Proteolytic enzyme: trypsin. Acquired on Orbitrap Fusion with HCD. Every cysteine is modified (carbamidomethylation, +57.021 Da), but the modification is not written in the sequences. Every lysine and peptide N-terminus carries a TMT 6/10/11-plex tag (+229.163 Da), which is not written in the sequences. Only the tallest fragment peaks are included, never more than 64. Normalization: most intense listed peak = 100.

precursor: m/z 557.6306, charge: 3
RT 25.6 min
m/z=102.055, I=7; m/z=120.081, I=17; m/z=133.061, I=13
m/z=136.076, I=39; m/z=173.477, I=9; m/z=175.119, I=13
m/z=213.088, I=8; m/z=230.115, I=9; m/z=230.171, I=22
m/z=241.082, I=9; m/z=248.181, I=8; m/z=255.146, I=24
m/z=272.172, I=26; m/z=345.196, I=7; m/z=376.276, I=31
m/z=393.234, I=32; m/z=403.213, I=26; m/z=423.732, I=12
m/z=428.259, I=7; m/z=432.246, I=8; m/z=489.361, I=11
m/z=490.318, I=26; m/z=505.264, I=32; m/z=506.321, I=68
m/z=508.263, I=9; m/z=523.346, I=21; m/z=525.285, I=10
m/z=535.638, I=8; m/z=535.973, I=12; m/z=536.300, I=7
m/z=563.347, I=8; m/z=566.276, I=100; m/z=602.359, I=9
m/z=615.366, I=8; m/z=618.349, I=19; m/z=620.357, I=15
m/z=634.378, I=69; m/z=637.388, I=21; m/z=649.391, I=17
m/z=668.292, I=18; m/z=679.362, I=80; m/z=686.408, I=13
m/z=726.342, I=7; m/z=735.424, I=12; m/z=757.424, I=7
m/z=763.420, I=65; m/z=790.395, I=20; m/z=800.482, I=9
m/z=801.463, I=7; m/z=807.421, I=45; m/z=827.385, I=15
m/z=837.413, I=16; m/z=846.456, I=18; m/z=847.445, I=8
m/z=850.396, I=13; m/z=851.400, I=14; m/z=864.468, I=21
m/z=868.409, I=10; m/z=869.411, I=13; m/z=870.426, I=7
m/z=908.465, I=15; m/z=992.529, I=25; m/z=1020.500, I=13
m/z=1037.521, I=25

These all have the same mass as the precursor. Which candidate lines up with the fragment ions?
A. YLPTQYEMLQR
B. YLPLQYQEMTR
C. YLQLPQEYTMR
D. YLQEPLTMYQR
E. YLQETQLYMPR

E fits best. The matched b and y ions number 3 for A, 4 for B, 6 for C, 7 for D and 13 for E.

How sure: 99%
Peak assignments:
  102.055 immonium E
  136.076 immonium Y
  175.119 y1
  230.115 int TQ
  230.171 cleaved tag
  255.146 y2-NH3
  272.172 y2
  393.234 b1
  403.213 y3
  506.321 b2
  566.276 y4
  634.378 b3
  679.362 y5
  735.424 a4
  763.420 b4
  790.395 y6-NH3
  807.421 y6
  846.456 b5-H2O
  847.445 b5-NH3
  864.468 b5
  908.465 y7
  992.529 b6